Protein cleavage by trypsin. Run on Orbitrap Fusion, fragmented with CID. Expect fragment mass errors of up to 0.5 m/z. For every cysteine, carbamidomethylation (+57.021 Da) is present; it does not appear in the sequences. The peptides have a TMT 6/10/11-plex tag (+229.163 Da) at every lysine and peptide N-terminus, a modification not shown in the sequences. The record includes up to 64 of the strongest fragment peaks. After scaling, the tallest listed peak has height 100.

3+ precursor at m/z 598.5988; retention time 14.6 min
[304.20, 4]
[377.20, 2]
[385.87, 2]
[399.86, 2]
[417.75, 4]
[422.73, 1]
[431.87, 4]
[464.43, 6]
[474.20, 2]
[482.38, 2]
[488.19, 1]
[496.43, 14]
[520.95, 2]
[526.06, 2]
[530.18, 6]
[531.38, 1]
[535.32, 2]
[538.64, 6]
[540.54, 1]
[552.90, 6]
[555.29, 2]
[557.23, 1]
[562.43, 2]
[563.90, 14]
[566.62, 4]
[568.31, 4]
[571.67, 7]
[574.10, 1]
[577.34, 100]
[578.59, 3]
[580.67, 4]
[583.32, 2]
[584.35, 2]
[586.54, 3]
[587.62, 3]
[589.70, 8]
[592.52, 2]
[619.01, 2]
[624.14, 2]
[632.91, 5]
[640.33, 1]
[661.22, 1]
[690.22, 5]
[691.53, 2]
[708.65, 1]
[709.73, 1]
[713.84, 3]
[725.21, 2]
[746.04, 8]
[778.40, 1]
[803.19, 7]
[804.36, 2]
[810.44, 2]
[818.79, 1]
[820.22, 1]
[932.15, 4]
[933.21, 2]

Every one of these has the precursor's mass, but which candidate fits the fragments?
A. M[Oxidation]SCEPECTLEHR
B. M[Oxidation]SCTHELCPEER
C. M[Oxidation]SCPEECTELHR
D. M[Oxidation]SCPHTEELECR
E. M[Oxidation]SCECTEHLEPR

B; M[Oxidation]SCTHELCPEER. Matches (b and y ions) = 6 for A, 17 for B, 5 for C, 7 for D and 7 for E.

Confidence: 99%
Fragment assignments: 304.20 = y2 | 377.20 = b1 | 496.43 = b6 2+ | 530.18 = y4 | 531.38 = y4 13C | 535.32 = y8 2+ | 552.90 = b7 2+ | 632.91 = b8 2+ | 690.22 = y5 | 746.04 = b10 2+ | 803.19 = y6 | 804.36 = y6 13C